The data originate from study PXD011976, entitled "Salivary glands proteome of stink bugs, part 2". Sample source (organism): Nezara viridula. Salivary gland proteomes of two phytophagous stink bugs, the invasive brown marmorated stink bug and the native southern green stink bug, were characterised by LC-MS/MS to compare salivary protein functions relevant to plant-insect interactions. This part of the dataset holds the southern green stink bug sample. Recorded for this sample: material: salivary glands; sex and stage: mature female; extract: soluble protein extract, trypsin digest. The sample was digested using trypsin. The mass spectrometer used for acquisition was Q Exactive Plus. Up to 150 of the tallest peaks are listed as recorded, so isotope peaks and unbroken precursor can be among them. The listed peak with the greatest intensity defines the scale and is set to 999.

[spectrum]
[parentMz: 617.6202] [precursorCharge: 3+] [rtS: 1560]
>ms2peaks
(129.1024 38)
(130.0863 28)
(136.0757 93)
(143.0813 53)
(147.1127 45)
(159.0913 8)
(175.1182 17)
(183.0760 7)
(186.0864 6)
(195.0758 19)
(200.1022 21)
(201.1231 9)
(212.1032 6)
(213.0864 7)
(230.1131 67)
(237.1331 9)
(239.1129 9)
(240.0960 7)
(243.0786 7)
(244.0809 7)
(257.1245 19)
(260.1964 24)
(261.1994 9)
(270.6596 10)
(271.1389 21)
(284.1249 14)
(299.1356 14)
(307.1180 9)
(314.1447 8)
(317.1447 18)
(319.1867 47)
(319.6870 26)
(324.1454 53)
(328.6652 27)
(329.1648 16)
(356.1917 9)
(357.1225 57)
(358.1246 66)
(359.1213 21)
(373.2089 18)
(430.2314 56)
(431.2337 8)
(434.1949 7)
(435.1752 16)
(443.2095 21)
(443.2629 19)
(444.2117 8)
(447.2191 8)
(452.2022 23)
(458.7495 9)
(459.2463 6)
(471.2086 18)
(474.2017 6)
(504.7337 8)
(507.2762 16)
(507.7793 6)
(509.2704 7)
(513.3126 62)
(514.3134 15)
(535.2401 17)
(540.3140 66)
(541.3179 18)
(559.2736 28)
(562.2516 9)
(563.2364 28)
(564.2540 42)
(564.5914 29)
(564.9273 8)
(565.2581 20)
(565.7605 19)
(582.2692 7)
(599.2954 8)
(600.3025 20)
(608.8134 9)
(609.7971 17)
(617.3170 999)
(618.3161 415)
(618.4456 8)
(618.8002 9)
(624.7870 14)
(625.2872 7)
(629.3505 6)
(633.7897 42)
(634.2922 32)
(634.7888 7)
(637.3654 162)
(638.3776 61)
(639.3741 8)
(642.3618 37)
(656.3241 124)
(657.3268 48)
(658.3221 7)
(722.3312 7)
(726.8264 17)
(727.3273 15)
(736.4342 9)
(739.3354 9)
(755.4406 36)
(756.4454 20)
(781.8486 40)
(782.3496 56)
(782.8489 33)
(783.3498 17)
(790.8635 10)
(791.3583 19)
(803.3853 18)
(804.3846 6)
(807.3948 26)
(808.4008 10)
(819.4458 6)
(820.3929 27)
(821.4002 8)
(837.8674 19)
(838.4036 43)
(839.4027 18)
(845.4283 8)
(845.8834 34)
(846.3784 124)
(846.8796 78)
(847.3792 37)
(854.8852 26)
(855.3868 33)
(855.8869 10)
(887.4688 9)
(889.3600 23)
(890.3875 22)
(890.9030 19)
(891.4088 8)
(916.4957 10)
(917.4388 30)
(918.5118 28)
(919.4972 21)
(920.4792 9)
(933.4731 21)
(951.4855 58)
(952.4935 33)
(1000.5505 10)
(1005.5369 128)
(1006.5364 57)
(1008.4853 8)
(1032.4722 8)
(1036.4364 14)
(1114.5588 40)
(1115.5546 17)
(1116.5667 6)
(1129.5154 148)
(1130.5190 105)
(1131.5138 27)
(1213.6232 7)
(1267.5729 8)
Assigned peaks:
147.1127 → y1 +K
373.2089 → y3 +PE
430.2314 → y4 +G
559.2736 → y5 +E
656.3241 → y6 +P
328.6652 → y6^2
803.3853 → y7 +F
917.4388 → y8 +N
1032.4722 → y9 +D
1129.5154 → y10 +P
633.7897 → y11^2 +H
726.8264 → y12^2 +W
790.8635 → y13^2 +Q
854.8852 → y14^2 +Q
143.0813 → b2 +AA
271.1389 → b3 +Q
722.3312 → b6 +QWH
129.1024 → y1-H2O
130.0863 → y1-NH3
624.7870 → y11-H2O^2
781.8486 → y13-H2O^2
782.3496 → y13-NH3^2
845.8834 → y14-H2O^2
846.3784 → y14-NH3^2
284.1249 → int. PEG
452.2022 → int. QWH
474.2017 → int. PDNF
159.0913 → Imm-W
329.1648 → y6^2+i
431.2337 → y4+i
625.2872 → y11-H2O^2+i
634.2922 → y11^2+i
634.7888 → y11^2+2i
657.3268 → y6+i
727.3273 → y12^2+i
782.8489 → y13-NH3^2+i
783.3498 → y13-NH3^2+2i
791.3583 → y13^2+i
804.3846 → y7+i
846.8796 → y14-NH3^2+i
847.3792 → y14-NH3^2+2i
855.3868 → y14^2+i
855.8869 → y14^2+2i
1130.5190 → y10+i
1131.5138 → y10+2i
Possible identities:
- AAQQWHPDNFPEGPEK (confidence 0.99)
Formula: C83H115N23O26 | Theoretical neutral mass: 1849.8384 Da | Mass error: +0.2 ppm | Matched intensity: 29% | Bond coverage: 13 of 15 | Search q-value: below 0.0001 | Protein: J domain-containing protein (NEZAVI_LOCUS12005, A0A9P0HIW6) | Location: 411-426 | Taxon: Nezara viridula | Order taken from the database: P14-E15
Likely co-fragmented peptide: EATGAHATVIYVPPPGAAK/3 at m/z 617.33, with y5 443.2629, y6 540.3140, y7 637.3654, y8 736.4342, b8 739.3354, b9 838.4036, b10 951.4855, b11 1114.5588, b12 1213.6232